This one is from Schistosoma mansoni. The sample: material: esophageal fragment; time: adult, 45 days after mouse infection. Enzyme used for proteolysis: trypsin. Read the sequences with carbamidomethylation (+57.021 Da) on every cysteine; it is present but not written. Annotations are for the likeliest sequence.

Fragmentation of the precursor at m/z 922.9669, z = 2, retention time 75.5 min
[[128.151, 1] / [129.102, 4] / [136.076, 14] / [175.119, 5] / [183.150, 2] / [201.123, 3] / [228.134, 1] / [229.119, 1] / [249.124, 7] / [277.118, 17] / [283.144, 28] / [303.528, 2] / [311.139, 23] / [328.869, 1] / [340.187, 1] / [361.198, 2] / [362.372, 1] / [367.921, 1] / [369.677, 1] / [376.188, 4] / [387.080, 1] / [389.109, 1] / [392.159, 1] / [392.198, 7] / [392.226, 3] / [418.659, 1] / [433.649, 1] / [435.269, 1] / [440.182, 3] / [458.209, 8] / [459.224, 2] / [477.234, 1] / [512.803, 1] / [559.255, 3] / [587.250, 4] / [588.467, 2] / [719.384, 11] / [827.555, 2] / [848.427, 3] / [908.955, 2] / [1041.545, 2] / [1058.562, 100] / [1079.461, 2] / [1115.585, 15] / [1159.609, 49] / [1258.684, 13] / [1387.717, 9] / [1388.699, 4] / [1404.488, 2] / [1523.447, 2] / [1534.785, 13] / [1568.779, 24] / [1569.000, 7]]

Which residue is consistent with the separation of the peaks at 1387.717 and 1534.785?
With a residue mass of 147.068, phenylalanine (F) matches the gap of 147.068.

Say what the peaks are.
* 136.08 = imm. Y
* 175.12 = y1
* 201.12 = internal VT
* 229.12 = internal EV
* 249.12 = internal FE-CO
* 277.12 = internal FE
* 283.14 = a2
* 311.14 = b2
* 340.19 = internal PIE
* 361.20 = y2
* 376.19 = internal FEV
* 440.18 = internal YFE
* 458.21 = b3
* 477.23 = internal FEVT
* 559.26 = a4
* 587.25 = b4
* 719.38 = y6
* 848.43 = y7
* 1041.55 = y9-NH3
* 1058.56 = y9
* 1159.61 = y10
* 1258.68 = y11
* 1387.72 = y12
* 1534.79 = y13

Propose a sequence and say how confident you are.
FYFEVTPIESTGLWR
Posterior probability: 99%

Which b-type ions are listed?
b2, b3 and b4.